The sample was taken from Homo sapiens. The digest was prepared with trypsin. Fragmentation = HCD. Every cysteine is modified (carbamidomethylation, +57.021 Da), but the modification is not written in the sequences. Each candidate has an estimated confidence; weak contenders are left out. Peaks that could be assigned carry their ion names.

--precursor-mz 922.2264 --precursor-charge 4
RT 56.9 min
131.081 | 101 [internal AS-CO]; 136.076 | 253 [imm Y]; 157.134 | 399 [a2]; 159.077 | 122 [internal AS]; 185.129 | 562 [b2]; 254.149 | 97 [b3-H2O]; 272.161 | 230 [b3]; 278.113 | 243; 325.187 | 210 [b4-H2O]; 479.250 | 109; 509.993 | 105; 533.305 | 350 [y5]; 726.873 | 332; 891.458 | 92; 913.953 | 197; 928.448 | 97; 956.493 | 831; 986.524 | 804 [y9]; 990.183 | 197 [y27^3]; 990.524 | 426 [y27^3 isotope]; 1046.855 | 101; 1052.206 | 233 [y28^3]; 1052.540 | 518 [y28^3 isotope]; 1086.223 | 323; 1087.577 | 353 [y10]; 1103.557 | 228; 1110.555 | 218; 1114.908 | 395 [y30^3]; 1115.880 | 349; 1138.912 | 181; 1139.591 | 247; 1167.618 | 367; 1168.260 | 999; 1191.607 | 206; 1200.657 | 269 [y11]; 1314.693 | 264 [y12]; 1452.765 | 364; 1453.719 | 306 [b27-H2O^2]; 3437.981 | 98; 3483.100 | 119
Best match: LASASTWSDGGSVRPSYWLVLHNLTPQIDGSTLR with an M+1 precursor, likely, 80%; alternatively LASASTWSDGGSVRPSYWLVLHN[Deamidated]LTPQIDGSTLR, unlikely, 10%
Either deamidation, or the instrument picked a heavier isotope.
From protein: Trinucleotide repeat-containing gene 6B protein (TNRC6B, Q9UPQ9) | Residues: 1632-1665